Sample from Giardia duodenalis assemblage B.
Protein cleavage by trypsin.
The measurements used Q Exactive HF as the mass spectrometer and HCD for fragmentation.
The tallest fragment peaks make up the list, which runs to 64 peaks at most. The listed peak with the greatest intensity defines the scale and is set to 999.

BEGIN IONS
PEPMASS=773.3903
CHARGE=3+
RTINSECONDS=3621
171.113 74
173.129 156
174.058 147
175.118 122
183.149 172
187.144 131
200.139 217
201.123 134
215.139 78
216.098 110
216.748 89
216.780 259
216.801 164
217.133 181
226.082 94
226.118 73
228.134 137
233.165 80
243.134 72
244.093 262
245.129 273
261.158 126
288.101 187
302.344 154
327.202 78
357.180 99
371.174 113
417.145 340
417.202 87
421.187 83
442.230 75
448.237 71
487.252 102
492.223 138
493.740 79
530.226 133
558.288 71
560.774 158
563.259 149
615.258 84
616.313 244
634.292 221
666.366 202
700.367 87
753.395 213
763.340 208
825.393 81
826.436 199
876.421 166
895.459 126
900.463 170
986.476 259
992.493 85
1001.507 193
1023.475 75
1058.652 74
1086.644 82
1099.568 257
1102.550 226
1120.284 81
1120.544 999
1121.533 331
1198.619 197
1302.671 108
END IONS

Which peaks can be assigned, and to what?
b2-NH3 at 226.118 | y2 at 261.158 | b6++ at 357.180 | PIC(cam) internal at 371.174 | y3 at 421.187 | PFIE internal at 487.252 | y4 at 492.223 | b8++ at 493.740 | PFIEA internal at 558.288 | y10++ at 560.774 | y5 at 563.259 | b5 at 616.313 | y6 at 634.292 | y7 at 763.340 | b7 at 826.436 | y8 at 876.421 | b8 at 986.476 | y9 at 1023.475 | b9 at 1099.568 | y10-H2O at 1102.550 | y10 at 1120.544 | b10 at 1198.619

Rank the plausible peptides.
KNMELPIC(cam)LVPFIEAAAC(cam)NK
Match probability: 0.90

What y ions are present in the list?
y2, y3, y4, y5, y6, y7, y8, y9 and y10.